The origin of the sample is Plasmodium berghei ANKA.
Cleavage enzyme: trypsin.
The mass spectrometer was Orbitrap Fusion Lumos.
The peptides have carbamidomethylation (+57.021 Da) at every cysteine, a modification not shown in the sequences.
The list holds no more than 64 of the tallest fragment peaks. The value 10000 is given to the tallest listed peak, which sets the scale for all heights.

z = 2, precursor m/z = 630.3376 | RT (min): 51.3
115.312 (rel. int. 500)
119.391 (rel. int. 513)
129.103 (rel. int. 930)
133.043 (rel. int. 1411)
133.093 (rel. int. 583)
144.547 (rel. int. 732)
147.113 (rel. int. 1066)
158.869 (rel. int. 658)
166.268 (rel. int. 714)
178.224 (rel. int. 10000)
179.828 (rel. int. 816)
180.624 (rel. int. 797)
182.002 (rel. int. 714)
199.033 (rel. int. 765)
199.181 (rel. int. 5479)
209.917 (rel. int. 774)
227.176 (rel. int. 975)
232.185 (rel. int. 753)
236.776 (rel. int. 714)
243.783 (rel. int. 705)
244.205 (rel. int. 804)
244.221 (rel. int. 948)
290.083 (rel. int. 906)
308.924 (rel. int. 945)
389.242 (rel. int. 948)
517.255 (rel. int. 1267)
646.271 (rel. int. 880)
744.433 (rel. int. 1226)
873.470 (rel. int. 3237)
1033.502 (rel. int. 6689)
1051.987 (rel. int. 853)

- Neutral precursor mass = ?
  1258.661 Da, i.e. (m/z − 1.00728) × 2.

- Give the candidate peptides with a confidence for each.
  LLCEQNLLEK
ID confidence: confident, 99%

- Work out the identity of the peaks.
    1033.502 y8
  199.181 a2
  873.470 y7
  133.043 immonium C(cam)
  517.255 y8²⁺
  744.433 y6
  147.113 y1
  227.176 b2
  389.242 y3
  129.103 y1-H2O
  290.083 CE internal

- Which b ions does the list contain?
  b2.

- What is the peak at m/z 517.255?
  mz=517.255; ion=y8²⁺; description=the last 8 residues (CEQNLLEK), charge 2+